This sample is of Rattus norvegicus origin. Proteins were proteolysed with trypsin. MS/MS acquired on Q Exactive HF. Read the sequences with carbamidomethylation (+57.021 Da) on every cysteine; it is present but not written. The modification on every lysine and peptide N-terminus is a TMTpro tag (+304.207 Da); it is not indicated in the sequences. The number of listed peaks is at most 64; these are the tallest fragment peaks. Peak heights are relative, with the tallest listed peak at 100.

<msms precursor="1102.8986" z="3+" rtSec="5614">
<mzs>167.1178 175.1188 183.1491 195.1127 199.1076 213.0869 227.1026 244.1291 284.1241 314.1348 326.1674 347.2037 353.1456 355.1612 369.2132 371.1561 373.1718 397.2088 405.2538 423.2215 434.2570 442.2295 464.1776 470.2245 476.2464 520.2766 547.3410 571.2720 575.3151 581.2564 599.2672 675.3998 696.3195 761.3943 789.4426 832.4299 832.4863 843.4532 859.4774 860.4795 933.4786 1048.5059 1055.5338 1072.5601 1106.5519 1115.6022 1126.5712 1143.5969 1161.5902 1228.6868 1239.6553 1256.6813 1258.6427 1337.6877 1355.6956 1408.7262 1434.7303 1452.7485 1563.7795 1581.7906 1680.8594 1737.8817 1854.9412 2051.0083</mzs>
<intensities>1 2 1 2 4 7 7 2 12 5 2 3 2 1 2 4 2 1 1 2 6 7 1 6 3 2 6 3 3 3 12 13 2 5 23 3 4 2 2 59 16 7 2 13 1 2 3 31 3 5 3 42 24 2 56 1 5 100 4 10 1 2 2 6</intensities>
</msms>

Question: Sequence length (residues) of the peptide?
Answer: 28 residues long.

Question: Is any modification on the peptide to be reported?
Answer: No, none.

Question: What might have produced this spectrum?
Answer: ELQNAPDAIPESGVEPPPLDTAWVEATR - high

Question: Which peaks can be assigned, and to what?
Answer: y(1) +R (175.1188); y(3) +AT (347.2037); y(4) +E (476.2464); y(5) +V (575.3151); y(6) +W (761.3943); y(7) +A (832.4299); y(8) +T (933.4786); y(9) +D (1048.5059); y(10) +L (1161.5902); y(11) +P (1258.6427); y(12) +P (1355.6956); y(13) +P (1452.7485); y(14) +E (1581.7906); y(15) +V (1680.8594); y(16) +G (1737.8817); y(19) +PES (2051.0083); b(1) +E (434.2570); b(2) +L (547.3410); b(3) +Q (675.3998); b(4) +N (789.4426); b(5) +A (860.4795); b(7) +PD (1072.5601); b(8) +A (1143.5969); b(9) +I (1256.6813); b(15) (1854.9412); y(12)-H2O (1337.6877); y(13)-H2O (1434.7303); y(14)-H2O (1563.7795); b(5)-NH3 (843.4532); b(7)-NH3 (1055.5338); b(8)-NH3 (1126.5712); b(9)-NH3 (1239.6553); a(5) (832.4863); a(8) (1115.6022); a(9) (1228.6868); internal PP-CO (167.1178); internal PP (195.1127); internal PE-CO (199.1076); internal PD (213.0869); internal PE (227.1026); internal SGV (244.1291); internal APD (284.1241); internal PES (314.1348); internal APDA (355.1612); internal PESG (371.1561); internal ESGV (373.1718); internal PDAI (397.2088); internal VEPP (423.2215); internal PESGV (470.2245); internal PPPLD (520.2766); internal PESGVE (599.2672)